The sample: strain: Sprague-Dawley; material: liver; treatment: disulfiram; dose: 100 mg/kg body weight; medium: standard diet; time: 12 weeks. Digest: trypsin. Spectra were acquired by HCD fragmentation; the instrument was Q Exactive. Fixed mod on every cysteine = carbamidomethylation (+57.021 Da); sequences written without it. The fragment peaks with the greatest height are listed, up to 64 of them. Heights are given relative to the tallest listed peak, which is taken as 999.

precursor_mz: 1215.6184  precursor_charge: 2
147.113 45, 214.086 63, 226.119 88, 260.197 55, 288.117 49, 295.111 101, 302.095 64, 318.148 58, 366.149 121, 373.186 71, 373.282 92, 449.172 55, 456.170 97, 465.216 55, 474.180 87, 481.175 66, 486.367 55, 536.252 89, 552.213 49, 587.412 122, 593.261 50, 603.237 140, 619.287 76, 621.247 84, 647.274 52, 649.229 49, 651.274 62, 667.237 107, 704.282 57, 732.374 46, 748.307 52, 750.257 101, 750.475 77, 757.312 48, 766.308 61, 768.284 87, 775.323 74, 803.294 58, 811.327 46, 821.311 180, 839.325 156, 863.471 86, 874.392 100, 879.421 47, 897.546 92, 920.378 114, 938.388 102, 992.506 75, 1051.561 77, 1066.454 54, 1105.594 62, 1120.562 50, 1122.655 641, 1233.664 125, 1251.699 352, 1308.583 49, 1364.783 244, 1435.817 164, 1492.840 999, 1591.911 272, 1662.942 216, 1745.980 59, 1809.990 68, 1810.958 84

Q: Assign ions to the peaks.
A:
m/z 147.11: y1 +K
m/z 260.20: y2 +L
m/z 373.28: y3 +L
m/z 486.37: y4 +L
m/z 587.41: y5 +T
m/z 750.48: y6 +Y
m/z 897.55: y7 +F
m/z 1122.66: y9 +PQ
m/z 1251.70: y10 +E
m/z 1364.78: y11 +I
m/z 1435.82: y12 +A
m/z 1492.84: y13 +G
m/z 1591.91: y14 +V
m/z 1662.94: y15 +A
m/z 1809.99: y16 +M[Oxidation]
m/z 288.12: b3 +TAD
m/z 474.18: b5 +GE
m/z 621.25: b6 +F
m/z 768.28: b7 +M[Oxidation]
m/z 839.33: b8 +A
m/z 938.39: b9 +V
m/z 1066.45: b11 +GA
m/z 1308.58: b13 +IE
m/z 1745.98: y16-CH4SO
m/z 1120.56: y20-H2O++
m/z 456.17: b5-H2O
m/z 603.24: b6-H2O
m/z 775.32: b8-CH4SO
m/z 821.31: b8-H2O
m/z 874.39: b9-CH4SO
m/z 920.38: b9-H2O
m/z 811.33: a8
m/z 226.12: int PQ
m/z 295.11: int FM[Oxidation]
m/z 318.15: int M[Oxidation]AV
m/z 366.15: int FM[Oxidation]A
m/z 373.19: int PQF
m/z 465.22: int FM[Oxidation]AV
m/z 481.18: int GEFM[Oxidation]
m/z 536.25: int PQFY

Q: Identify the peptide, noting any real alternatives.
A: TADGEFM[Oxidation]AVGAIEPQFYTLLLK, probability 99%

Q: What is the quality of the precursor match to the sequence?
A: The calculated m/z is 1215.6167, so the error is +1.4 ppm.

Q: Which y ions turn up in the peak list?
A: y1, y2, y3, y4, y5, y6, y7, y9, y10, y11, y12, y13, y14, y15 and y16.